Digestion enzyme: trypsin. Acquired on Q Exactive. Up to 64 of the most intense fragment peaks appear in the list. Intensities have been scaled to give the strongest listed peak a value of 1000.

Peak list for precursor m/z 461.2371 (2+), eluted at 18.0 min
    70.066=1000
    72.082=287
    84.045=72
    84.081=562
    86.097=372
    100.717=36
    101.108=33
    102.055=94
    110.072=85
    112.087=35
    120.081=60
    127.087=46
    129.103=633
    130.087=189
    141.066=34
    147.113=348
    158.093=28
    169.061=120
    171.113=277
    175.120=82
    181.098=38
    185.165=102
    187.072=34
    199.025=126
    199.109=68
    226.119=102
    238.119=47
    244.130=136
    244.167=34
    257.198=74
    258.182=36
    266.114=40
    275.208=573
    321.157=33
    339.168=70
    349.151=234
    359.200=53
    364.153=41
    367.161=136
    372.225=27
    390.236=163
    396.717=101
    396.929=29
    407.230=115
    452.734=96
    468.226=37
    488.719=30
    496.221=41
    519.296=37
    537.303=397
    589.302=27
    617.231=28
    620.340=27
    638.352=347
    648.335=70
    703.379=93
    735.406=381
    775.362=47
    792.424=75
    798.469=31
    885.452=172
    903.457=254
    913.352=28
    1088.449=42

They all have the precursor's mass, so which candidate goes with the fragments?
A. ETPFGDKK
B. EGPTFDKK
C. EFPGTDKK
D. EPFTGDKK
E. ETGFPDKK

B (EGPTFDKK). How many b and y ions match? 6 for A, 10 for B, 6 for C, 6 for D and 6 for E.

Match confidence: 99%
Fragment matches: imm P at 70.066 | imm E-H2O at 84.045 | imm K-NH3 at 84.081 | imm K at 101.108 | a1 at 102.055 | imm F at 120.081 | y1-H2O at 129.103 | y1-NH3 at 130.087 | y1 at 147.113 | b2-H2O at 169.061 | internal PT-CO at 171.113 | internal PT-H2O at 181.098 | b2 at 187.072 | internal PT at 199.109 | internal DK at 244.130 | y2-H2O at 257.198 | y2-NH3 at 258.182 | b3-H2O at 266.114 | y2 at 275.208 | y6-H2O++ at 359.200 | internal TFD at 364.153 | b4-H2O at 367.161 | y3-H2O at 372.225 | y3 at 390.236 | y7++ at 396.717 | y4-H2O at 519.296 | y4 at 537.303 | internal PTFDK at 589.302 | y5-H2O at 620.340 | y5 at 638.352 | y6 at 735.406 | b7 at 775.362 | y7 at 792.424